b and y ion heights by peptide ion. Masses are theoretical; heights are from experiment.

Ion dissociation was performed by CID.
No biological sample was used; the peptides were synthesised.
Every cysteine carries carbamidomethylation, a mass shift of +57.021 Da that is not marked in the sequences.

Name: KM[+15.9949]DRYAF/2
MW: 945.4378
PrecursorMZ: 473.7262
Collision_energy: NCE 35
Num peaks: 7
166.086 17 y1
391.165 72 b3
400.187 50 y3
556.288 28 y4
671.315 50 y5
781.366 11 b6
818.350 100 y6

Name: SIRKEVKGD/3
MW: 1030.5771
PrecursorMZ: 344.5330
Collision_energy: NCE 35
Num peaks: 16
134.045 11 y1
191.066 6 y2
201.123 11 b2
243.163 9 b4++
307.685 48 b5++
319.161 17 y3
357.224 8 b3
416.238 100 y7++
418.230 31 y4
421.266 26 b7++
449.777 25 b8++
472.780 32 y8++
485.319 18 b4
547.272 9 y5
614.362 3 b5
713.430 2 b6

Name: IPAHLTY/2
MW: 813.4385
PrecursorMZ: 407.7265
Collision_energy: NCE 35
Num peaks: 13
182.081 49 y1
211.144 7 b2
266.666 1 b5++
283.129 25 y2
317.190 25 b6++
351.184 100 y6++
396.213 8 y3
419.240 10 b4
532.324 23 b5
533.272 7 y4
604.309 20 y5
633.372 62 b6
701.362 86 y6

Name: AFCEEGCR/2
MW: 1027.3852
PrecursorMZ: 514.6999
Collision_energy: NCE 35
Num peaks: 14
175.119 3 y1
219.113 14 b2
335.150 4 y2
379.143 24 b3
392.171 27 y3
405.647 100 y6++
479.181 11 y7++
508.186 5 b4
521.214 16 y4
637.229 11 b5
650.256 43 y5
694.250 2 b6
810.287 63 y6
854.281 4 b7

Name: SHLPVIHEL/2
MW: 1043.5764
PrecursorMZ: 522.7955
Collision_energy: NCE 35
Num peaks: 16
225.098 52 b2
261.145 2 y2
267.655 2 b5++
338.182 82 b3
392.727 18 b7++
398.203 13 y3
435.235 2 b4
457.248 62 b8++
479.279 5 y8++
511.287 4 y4
534.303 3 b5
610.356 1 y5
647.388 10 b6
707.409 100 y6
784.446 13 b7
820.493 38 y7

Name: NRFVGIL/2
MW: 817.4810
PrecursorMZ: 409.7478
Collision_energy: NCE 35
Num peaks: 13
132.102 24 y1
245.186 2 y2
271.151 2 b2
287.658 1 b5++
302.207 15 y3
344.200 40 b6++
352.726 1 y6++
401.276 34 y4
418.220 2 b3
517.288 24 b4
548.344 3 y5
574.310 9 b5
687.394 100 b6

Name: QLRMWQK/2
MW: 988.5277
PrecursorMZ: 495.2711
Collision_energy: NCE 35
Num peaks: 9
147.113 9 y1
422.218 55 b6++
431.242 9 y6++
461.251 9 y3
592.291 9 y4
715.371 45 b5
748.392 18 y5
843.429 100 b6
861.476 27 y6